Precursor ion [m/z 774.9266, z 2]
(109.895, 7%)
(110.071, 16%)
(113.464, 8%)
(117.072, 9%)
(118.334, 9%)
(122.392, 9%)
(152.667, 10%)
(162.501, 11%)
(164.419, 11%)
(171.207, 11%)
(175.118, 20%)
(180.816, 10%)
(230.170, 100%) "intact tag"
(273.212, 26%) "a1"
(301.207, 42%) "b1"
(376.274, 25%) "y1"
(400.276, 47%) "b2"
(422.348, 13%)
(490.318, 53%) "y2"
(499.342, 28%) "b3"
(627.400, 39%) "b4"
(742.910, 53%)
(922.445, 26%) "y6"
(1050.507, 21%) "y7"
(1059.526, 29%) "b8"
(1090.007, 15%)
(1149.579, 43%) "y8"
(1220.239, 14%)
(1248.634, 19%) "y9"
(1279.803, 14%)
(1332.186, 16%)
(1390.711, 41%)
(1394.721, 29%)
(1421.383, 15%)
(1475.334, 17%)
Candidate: [TMT6plex]-AVVQMEGDNK[TMT6plex]
Est. probability: 99%
Chemical formula: C60[13C]8H115N15[15N]2O21S | Calculated monoisotopic mass: 1547.8383 Da | Matched intensity: 58% | Cleavages seen: 6 of 9 | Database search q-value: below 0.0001 | Protein match: Fatty acid-binding protein, liver (FABP1, A0ABI7W134) | Protein positions: 91-100 | Organism: Felis catus | Stretches of unproven order: M5-D8

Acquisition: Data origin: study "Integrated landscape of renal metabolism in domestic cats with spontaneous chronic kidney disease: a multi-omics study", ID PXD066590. Taxon: Felis catus. Sample details: material: kidney cortex. enzyme=trypsin. Mass spectrometer: Orbitrap Fusion Lumos.